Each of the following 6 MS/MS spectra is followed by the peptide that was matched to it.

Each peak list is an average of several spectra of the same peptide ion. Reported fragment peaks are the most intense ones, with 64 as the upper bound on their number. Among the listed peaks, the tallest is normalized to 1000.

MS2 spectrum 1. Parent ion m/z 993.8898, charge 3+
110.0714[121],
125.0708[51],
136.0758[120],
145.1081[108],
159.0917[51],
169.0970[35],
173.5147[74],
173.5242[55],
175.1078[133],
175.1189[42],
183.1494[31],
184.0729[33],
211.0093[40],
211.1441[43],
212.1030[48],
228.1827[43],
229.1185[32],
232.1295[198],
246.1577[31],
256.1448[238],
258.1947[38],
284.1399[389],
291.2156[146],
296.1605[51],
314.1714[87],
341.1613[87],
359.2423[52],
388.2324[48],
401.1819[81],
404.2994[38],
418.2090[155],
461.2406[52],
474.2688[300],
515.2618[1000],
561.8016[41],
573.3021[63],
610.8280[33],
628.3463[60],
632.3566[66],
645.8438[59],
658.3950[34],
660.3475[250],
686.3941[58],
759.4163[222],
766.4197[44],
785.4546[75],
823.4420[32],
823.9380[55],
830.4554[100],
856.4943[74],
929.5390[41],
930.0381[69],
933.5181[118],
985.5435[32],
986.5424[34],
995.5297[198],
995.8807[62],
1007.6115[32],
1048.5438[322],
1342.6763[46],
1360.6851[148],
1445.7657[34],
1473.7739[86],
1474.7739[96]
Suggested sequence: [iTRAQ4plex]-LEGELVAHEPAIQNVLDMAEK[iTRAQ4plex]LK[iTRAQ4plex] [0.90]
Calculated monoisotopic mass: 2978.6476 Da
Fragment matches:
110.0714[121] imm(H),
125.0708[51] ?,
136.0758[120] ?,
145.1081[108] tag ion,
159.0917[51] ?,
169.0970[35] ?,
173.5147[74] ?,
173.5242[55] ?,
175.1078[133] ?,
175.1189[42] ?,
183.1494[31] ?,
184.0729[33] ?,
211.0093[40] ?,
211.1441[43] ?,
212.1030[48] ?,
228.1827[43] ?,
229.1185[32] ?,
232.1295[198] ?,
246.1577[31] ?,
256.1448[238] ?,
258.1947[38] b(1),
284.1399[389] ?,
291.2156[146] y(1),
296.1605[51] ?,
314.1714[87] ?,
341.1613[87] ?,
359.2423[52] a(2),
388.2324[48] ?,
401.1819[81] ?,
404.2994[38] y(2),
418.2090[155] ?,
461.2406[52] ?,
474.2688[300] ?,
515.2618[1000] ?,
561.8016[41] b(9) 2+,
573.3021[63] b(4),
610.8280[33] ?,
628.3463[60] ?,
632.3566[66] ?,
645.8438[59] b(11) 2+,
658.3950[34] a(5),
660.3475[250] ?,
686.3941[58] b(5),
759.4163[222] ?,
766.4197[44] b(13) 2+,
785.4546[75] b(6),
823.4420[32] b(14) 2+,
823.9380[55] b(14) 2+ 13C,
830.4554[100] ?,
856.4943[74] b(7),
929.5390[41] ?,
930.0381[69] ?,
933.5181[118] ?,
985.5435[32] y(15)-NH3 2+,
986.5424[34] ?,
995.5297[198] ?,
995.8807[62] ?,
1007.6115[32] y(6),
1048.5438[322] ?,
1342.6763[46] ?,
1360.6851[148] ?,
1445.7657[34] ?,
1473.7739[86] ?,
1474.7739[96] ?

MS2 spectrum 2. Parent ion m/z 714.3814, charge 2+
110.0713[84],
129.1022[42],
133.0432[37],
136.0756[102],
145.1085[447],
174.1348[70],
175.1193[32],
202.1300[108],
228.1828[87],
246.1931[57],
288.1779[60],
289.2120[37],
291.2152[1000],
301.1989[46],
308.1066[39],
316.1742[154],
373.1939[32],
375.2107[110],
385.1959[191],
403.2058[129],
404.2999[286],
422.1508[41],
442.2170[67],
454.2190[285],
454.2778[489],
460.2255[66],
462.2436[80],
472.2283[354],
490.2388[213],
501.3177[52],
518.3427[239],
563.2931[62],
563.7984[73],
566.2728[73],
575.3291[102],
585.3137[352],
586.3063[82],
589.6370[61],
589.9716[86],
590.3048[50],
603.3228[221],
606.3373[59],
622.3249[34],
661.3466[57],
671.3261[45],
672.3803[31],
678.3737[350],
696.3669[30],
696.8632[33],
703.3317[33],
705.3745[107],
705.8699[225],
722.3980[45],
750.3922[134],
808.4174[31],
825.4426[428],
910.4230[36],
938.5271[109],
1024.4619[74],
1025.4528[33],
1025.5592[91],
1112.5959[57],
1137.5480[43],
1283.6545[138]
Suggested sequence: [iTRAQ4plex]-GNSSIFC[Carbamidomethyl]NLK[iTRAQ4plex] [0.99]
Calculated monoisotopic mass: 1426.7482 Da
Fragment matches:
110.0713[84] ?,
129.1022[42] ?,
133.0432[37] imm(C(cam)),
136.0756[102] ?,
145.1085[447] tag ion,
174.1348[70] a(1),
175.1193[32] ?,
202.1300[108] b(1),
228.1828[87] ?,
246.1931[57] ?,
288.1779[60] a(2),
289.2120[37] ?,
291.2152[1000] y(1),
301.1989[46] ?,
308.1066[39] int. FC[Carbamidomethyl],
316.1742[154] b(2),
373.1939[32] ?,
375.2107[110] a(3),
385.1959[191] b(3)-H2O,
403.2058[129] b(3),
404.2999[286] y(2),
422.1508[41] int. FC[Carbamidomethyl]N,
442.2170[67] ?,
454.2190[285] ?,
454.2778[489] ?,
460.2255[66] ?,
462.2436[80] a(4),
472.2283[354] b(4)-H2O,
490.2388[213] b(4),
501.3177[52] y(3)-NH3,
518.3427[239] y(3),
563.2931[62] ?,
563.7984[73] ?,
566.2728[73] ?,
575.3291[102] a(5),
585.3137[352] b(5)-H2O,
586.3063[82] ?,
589.6370[61] ?,
589.9716[86] ?,
590.3048[50] ?,
603.3228[221] b(5),
606.3373[59] ?,
622.3249[34] ?,
661.3466[57] y(4)-NH3,
671.3261[45] ?,
672.3803[31] ?,
678.3737[350] y(4),
696.3669[30] ?,
696.8632[33] ?,
703.3317[33] ?,
705.3745[107] prec-H2O 2+,
705.8699[225] prec-NH3 2+,
722.3980[45] a(6),
750.3922[134] b(6),
808.4174[31] y(5)-NH3,
825.4426[428] y(5),
910.4230[36] b(7),
938.5271[109] y(6),
1024.4619[74] b(8),
1025.4528[33] b(8) 13C,
1025.5592[91] y(7),
1112.5959[57] y(8),
1137.5480[43] b(9),
1283.6545[138] ?

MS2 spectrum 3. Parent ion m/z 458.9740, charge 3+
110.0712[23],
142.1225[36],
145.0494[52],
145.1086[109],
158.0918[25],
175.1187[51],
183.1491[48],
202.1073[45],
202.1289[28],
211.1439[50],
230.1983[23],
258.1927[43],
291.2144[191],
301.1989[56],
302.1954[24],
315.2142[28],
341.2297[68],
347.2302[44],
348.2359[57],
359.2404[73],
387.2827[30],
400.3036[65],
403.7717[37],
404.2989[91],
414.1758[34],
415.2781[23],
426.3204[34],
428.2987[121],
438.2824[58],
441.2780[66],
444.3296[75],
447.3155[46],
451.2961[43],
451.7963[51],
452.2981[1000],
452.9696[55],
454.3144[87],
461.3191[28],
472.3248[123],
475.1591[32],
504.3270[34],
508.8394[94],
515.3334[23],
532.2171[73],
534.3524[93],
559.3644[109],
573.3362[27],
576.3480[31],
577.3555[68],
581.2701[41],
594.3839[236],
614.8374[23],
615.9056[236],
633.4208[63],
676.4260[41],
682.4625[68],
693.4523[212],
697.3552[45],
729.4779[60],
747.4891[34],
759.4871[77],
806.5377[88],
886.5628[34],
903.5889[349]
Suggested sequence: [iTRAQ4plex]-LTIPLVFK[iTRAQ4plex]R [0.99]
Calculated monoisotopic mass: 1373.9002 Da
Fragment matches:
110.0712[23] ?,
142.1225[36] ?,
145.0494[52] ?,
145.1086[109] tag ion,
158.0918[25] y(1)-NH3,
175.1187[51] y(1),
183.1491[48] int. IP-CO,
202.1073[45] ?,
202.1289[28] ?,
211.1439[50] int. IP,
230.1983[23] a(1),
258.1927[43] b(1),
291.2144[191] ?,
301.1989[56] ?,
302.1954[24] ?,
315.2142[28] ?,
341.2297[68] b(2)-H2O,
347.2302[44] y(4) 2+,
348.2359[57] ?,
359.2404[73] b(2),
387.2827[30] ?,
400.3036[65] ?,
403.7717[37] y(5) 2+,
404.2989[91] ?,
414.1758[34] ?,
415.2781[23] ?,
426.3204[34] ?,
428.2987[121] ?,
438.2824[58] ?,
441.2780[66] ?,
444.3296[75] a(3),
447.3155[46] y(2),
451.2961[43] ?,
451.7963[51] ?,
452.2981[1000] y(6) 2+,
452.9696[55] prec-H2O 3+,
454.3144[87] b(3)-H2O,
461.3191[28] ?,
472.3248[123] b(3),
475.1591[32] ?,
504.3270[34] ?,
508.8394[94] y(7) 2+,
515.3334[23] ?,
532.2171[73] ?,
534.3524[93] ?,
559.3644[109] y(8) 2+,
573.3362[27] ?,
576.3480[31] ?,
577.3555[68] y(3)-NH3,
581.2701[41] ?,
594.3839[236] y(3),
614.8374[23] ?,
615.9056[236] ?,
633.4208[63] ?,
676.4260[41] y(4)-NH3,
682.4625[68] b(5),
693.4523[212] y(4),
697.3552[45] ?,
729.4779[60] int. PLVFK[iTRAQ4plex],
747.4891[34] ?,
759.4871[77] ?,
806.5377[88] y(5),
886.5628[34] y(6)-NH3,
903.5889[349] y(6)

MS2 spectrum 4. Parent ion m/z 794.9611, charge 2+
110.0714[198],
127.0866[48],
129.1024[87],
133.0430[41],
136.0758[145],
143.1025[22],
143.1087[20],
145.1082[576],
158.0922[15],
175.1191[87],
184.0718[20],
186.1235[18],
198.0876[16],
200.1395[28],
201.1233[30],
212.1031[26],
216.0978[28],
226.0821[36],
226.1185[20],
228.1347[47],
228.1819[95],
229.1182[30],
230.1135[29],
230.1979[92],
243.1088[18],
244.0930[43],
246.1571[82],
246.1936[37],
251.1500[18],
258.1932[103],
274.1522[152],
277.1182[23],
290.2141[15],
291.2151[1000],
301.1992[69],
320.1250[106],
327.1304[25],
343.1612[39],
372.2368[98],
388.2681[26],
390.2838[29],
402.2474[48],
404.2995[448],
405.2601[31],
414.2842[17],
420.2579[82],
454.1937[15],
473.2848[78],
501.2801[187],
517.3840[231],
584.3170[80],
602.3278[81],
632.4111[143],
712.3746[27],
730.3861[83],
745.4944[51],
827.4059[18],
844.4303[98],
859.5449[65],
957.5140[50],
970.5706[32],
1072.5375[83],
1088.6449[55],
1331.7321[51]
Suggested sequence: [iTRAQ4plex]-INETQNIDILK[iTRAQ4plex] [0.99]
Calculated monoisotopic mass: 1587.9076 Da
Fragment matches:
110.0714[198] ?,
127.0866[48] ?,
129.1024[87] ?,
133.0430[41] ?,
136.0758[145] ?,
143.1025[22] ?,
143.1087[20] ?,
145.1082[576] tag ion,
158.0922[15] ?,
175.1191[87] ?,
184.0718[20] ?,
186.1235[18] ?,
198.0876[16] ?,
200.1395[28] int. NI-CO,
201.1233[30] int. ID-CO,
212.1031[26] int. TQ-H2O,
216.0978[28] int. NE-CO,
226.0821[36] int. NE-H2O,
226.1185[20] ?,
228.1347[47] int. NI,
228.1819[95] ?,
229.1182[30] int. ID,
230.1135[29] int. TQ,
230.1979[92] a(1),
243.1088[18] int. QN,
244.0930[43] int. NE,
246.1571[82] ?,
246.1936[37] ?,
251.1500[18] ?,
258.1932[103] b(1),
274.1522[152] ?,
277.1182[23] ?,
290.2141[15] ?,
291.2151[1000] y(1),
301.1992[69] ?,
320.1250[106] ?,
327.1304[25] ?,
343.1612[39] int. NID,
372.2368[98] b(2),
388.2681[26] ?,
390.2838[29] ?,
402.2474[48] ?,
404.2995[448] y(2),
405.2601[31] ?,
414.2842[17] ?,
420.2579[82] ?,
454.1937[15] ?,
473.2848[78] a(3),
501.2801[187] b(3),
517.3840[231] y(3),
584.3170[80] b(4)-H2O,
602.3278[81] b(4),
632.4111[143] y(4),
712.3746[27] b(5)-H2O,
730.3861[83] b(5),
745.4944[51] y(5),
827.4059[18] b(6)-NH3,
844.4303[98] b(6),
859.5449[65] y(6),
957.5140[50] b(7),
970.5706[32] y(7)-NH3,
1072.5375[83] b(8),
1088.6449[55] y(8),
1331.7321[51] y(10)

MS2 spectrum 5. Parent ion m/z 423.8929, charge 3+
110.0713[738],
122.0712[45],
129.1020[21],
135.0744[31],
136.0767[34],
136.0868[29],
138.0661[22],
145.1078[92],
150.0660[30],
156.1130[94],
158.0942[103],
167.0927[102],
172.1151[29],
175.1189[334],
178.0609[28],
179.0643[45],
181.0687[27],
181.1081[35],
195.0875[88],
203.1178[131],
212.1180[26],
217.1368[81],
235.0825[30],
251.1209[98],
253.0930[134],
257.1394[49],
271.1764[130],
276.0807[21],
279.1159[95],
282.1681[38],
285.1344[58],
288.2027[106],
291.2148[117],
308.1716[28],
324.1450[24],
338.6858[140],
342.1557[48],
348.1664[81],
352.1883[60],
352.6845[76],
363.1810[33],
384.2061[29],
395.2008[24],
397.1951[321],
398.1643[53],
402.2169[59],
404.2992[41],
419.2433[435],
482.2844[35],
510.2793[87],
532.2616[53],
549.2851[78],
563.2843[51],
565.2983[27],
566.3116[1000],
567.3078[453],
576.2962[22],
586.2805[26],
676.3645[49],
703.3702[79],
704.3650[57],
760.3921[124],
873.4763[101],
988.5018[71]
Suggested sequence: [iTRAQ4plex]-HDLGHFMLR [0.99]
Calculated monoisotopic mass: 1268.6570 Da
Fragment matches:
110.0713[738] imm(H),
122.0712[45] ?,
129.1020[21] ?,
135.0744[31] ?,
136.0767[34] ?,
136.0868[29] ?,
138.0661[22] ?,
145.1078[92] tag ion,
150.0660[30] ?,
156.1130[94] ?,
158.0942[103] y(1)-NH3,
167.0927[102] int. GH-CO,
172.1151[29] ?,
175.1189[334] y(1),
178.0609[28] ?,
179.0643[45] ?,
181.0687[27] ?,
181.1081[35] ?,
195.0875[88] int. GH,
203.1178[131] ?,
212.1180[26] ?,
217.1368[81] ?,
235.0825[30] ?,
251.1209[98] int. FM-CO,
253.0930[134] ?,
257.1394[49] int. HF-CO,
271.1764[130] y(2)-NH3,
276.0807[21] ?,
279.1159[95] int. FM,
282.1681[38] b(1),
285.1344[58] int. HF,
288.2027[106] y(2),
291.2148[117] ?,
308.1716[28] int. LGH,
324.1450[24] ?,
338.6858[140] ?,
342.1557[48] int. GHF,
348.1664[81] ?,
352.1883[60] y(5) 2+,
352.6845[76] b(5) 2+,
363.1810[33] ?,
384.2061[29] ?,
395.2008[24] ?,
397.1951[321] b(2),
398.1643[53] ?,
402.2169[59] y(3)-NH3,
404.2992[41] ?,
419.2433[435] y(3),
482.2844[35] a(3),
510.2793[87] b(3),
532.2616[53] ?,
549.2851[78] b(4)-H2O,
563.2843[51] ?,
565.2983[27] ?,
566.3116[1000] y(4),
567.3078[453] y(4) 13C,
576.2962[22] ?,
586.2805[26] ?,
676.3645[49] a(5),
703.3702[79] y(5),
704.3650[57] b(5),
760.3921[124] y(6),
873.4763[101] y(7),
988.5018[71] y(8)

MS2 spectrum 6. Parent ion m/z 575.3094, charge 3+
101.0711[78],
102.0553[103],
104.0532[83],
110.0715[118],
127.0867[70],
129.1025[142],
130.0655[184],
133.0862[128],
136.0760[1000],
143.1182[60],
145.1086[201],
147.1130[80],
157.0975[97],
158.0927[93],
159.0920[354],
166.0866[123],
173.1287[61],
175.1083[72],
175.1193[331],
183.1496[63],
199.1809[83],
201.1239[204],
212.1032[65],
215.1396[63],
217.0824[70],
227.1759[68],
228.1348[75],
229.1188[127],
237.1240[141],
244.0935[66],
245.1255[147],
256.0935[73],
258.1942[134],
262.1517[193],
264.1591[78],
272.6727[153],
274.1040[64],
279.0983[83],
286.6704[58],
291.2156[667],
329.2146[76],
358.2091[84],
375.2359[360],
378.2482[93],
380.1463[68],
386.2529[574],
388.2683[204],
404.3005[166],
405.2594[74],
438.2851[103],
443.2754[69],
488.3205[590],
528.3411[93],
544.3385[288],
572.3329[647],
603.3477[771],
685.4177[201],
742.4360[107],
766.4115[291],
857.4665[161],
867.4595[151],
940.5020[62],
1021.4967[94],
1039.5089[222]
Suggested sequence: [iTRAQ4plex]-LQWIGDTYDILSR [0.99]
Calculated monoisotopic mass: 1722.9063 Da
Fragment matches:
101.0711[78] imm(Q),
102.0553[103] ?,
104.0532[83] ?,
110.0715[118] ?,
127.0867[70] ?,
129.1025[142] ?,
130.0655[184] ?,
133.0862[128] ?,
136.0760[1000] imm(Y),
143.1182[60] ?,
145.1086[201] tag ion,
147.1130[80] ?,
157.0975[97] ?,
158.0927[93] y(1)-NH3,
159.0920[354] imm(W),
166.0866[123] ?,
173.1287[61] int. LS-CO,
175.1083[72] ?,
175.1193[331] y(1),
183.1496[63] ?,
199.1809[83] int. IL-CO,
201.1239[204] int. LS,
212.1032[65] ?,
215.1396[63] ?,
217.0824[70] int. DT,
227.1759[68] int. IL,
228.1348[75] ?,
229.1188[127] int. DI,
237.1240[141] ?,
244.0935[66] ?,
245.1255[147] y(2)-NH3,
256.0935[73] int. GDT-H2O,
258.1942[134] b(1),
262.1517[193] y(2),
264.1591[78] ?,
272.6727[153] ?,
274.1040[64] int. GDT,
279.0983[83] int. YD,
286.6704[58] ?,
291.2156[667] ?,
329.2146[76] ?,
358.2091[84] y(3)-NH3,
375.2359[360] y(3),
378.2482[93] ?,
380.1463[68] int. DTY,
386.2529[574] b(2),
388.2683[204] ?,
404.3005[166] ?,
405.2594[74] ?,
438.2851[103] ?,
443.2754[69] ?,
488.3205[590] y(4),
528.3411[93] ?,
544.3385[288] a(3),
572.3329[647] b(3),
603.3477[771] y(5),
685.4177[201] b(4),
742.4360[107] b(5),
766.4115[291] y(6),
857.4665[161] b(6),
867.4595[151] y(7),
940.5020[62] b(7)-H2O,
1021.4967[94] y(9)-H2O,
1039.5089[222] y(9)

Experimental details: The origin of the sample is Plasmodium falciparum. Acquired with HCD fragmentation.